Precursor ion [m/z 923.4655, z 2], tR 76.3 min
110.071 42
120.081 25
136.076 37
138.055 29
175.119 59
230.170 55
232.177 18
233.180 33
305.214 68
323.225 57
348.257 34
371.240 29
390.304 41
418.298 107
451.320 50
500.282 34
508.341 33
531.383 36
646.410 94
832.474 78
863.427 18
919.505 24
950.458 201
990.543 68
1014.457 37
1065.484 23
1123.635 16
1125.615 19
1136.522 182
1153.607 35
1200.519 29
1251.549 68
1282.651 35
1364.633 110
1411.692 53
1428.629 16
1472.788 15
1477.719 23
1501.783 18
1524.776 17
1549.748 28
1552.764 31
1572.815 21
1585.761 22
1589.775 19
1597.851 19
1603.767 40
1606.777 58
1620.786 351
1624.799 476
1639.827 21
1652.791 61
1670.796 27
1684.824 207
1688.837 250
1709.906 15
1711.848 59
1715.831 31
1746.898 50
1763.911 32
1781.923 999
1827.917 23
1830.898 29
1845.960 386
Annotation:
y1+: 175.12
y8+: 1014.46
y10+: 1200.52
y12+: 1428.63
b1+: 418.30
b2+: 531.38
b3+: 646.41
b5+: 832.47
b6+: 919.51
b7+: 990.54
b8+: 1153.61
b9+: 1282.65
b10+: 1411.69
b11+: 1524.78
y3-CH4SO+: 371.24
y4-CH4SO+: 500.28
y7-CH4SO+: 863.43
y8-CH4SO+: 950.46
y9-CH4SO+: 1065.48
y10-CH4SO+: 1136.52
y11-CH4SO+: 1251.55
y12-CH4SO+: 1364.63
a1+: 390.30
a8+: 1125.62
imm. Y: 136.08
whole tag: 305.21
Best candidate: [TMTpro]-LLDADSAYEELM[Oxidation]R, 90%
Modified residues: a TMTpro tag on the N-terminus and oxidation on M12
Elemental formula: C73[13C]7H129N17[15N]2O28S
Calculated monoisotopic mass: 1844.9151 Da
Precursor mass error: +0.7 ppm
Explained intensity: 29%
Cleavages seen: 11 of 12
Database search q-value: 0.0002
Source protein: Protein piccolo (Pclo, Q9JKS6)
Observed mass: 1844.916 Da
Order taken from the database: A4-D5

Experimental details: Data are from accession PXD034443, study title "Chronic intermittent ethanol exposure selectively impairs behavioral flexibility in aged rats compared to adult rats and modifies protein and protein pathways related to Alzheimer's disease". In terms of species, the sample is from Rattus norvegicus. Conditions of this sample: material: hippocampus; time: aged (70 weeks old at start); tmt mix: ethanol gavage and water gavage rats; fraction: 16. The protease here was trypsin. Instrument used: Q Exactive HF.